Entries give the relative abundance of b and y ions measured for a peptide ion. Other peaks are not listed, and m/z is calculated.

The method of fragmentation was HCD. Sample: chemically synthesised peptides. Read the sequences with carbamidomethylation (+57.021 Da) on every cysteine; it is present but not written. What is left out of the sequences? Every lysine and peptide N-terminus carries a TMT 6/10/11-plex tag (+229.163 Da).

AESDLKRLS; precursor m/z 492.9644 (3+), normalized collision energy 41
[
[632.3089,1000] b4
[423.2921,450] y5(2+)
[551.8290,240] b6(2+)
[430.2499,230] b2
[301.2073,130] b1
[517.2819,120] b3
[524.3217,80] y7(2+)
[745.3929,80] b5
[588.8429,50] y8(2+)
[375.2350,40] y3
[219.1339,30] y2
[480.8056,30] y6(2+)
[629.8796,30] b7(2+)
[106.0499,20] y1
[1047.6360,20] y7
[1102.6509,20] b6
]

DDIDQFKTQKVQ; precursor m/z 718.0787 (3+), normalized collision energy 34
[
[688.3351,1000] b4
[460.2241,970] b2
[732.9506,650] y8(2+)
[345.1971,560] b1
[660.8636,250] b7(2+)
[832.5090,240] y5
[603.4027,200] y3
[847.0061,190] y10(2+)
[573.3082,170] b3
[816.3937,160] b5
[731.4613,140] y4
[668.9213,130] y7(2+)
[904.5195,130] y11(2+)
[775.4167,100] b9(2+)
[711.3875,90] b8(2+)
[790.4641,90] y9(2+)
[963.4621,90] b6
[595.3871,80] y6(2+)
[147.0764,70] y1
[954.0457,50] b10(2+)
]

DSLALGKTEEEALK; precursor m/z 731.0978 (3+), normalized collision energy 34
[
[376.2757,1000] y1
[345.1971,950] b1
[731.9295,570] y9(2+)
[616.3503,550] b4
[560.3969,470] y3
[687.4056,460] b9(2+)
[432.2292,450] b2
[545.3132,440] b3
[572.3605,420] b7(2+)
[751.9269,370] b10(2+)
[489.3598,360] y2
[816.4482,360] b11(2+)
[851.9668,300] b12(2+)
[924.0482,300] y13(2+)
[729.4344,290] b5
[689.4395,280] y4
[823.9901,250] y11(2+)
[788.4716,240] y10(2+)
[818.4821,220] y5
[622.8843,210] b8(2+)
[908.5089,170] b13(2+)
[1048.5724,140] y7
[703.4188,120] y8(2+)
[786.4559,90] b6
[880.5321,90] y12(2+)
[947.5247,90] y6
[1462.8517,20] y9
]

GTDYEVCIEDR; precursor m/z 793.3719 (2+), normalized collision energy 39
[
[175.1190,1000] y1
[503.2663,730] b3
[795.3722,670] b5
[290.1459,420] y2
[1083.4775,410] y8
[894.4406,390] b6
[666.3297,210] b4
[1054.4713,210] b7
[791.3716,170] y6
[287.1917,100] b1
[388.2393,90] b2
[692.3032,80] y5
[1198.5045,80] y9
[419.1885,70] y3
[1411.6249,70] b10
[920.4142,60] y7
[1299.5521,60] y10
]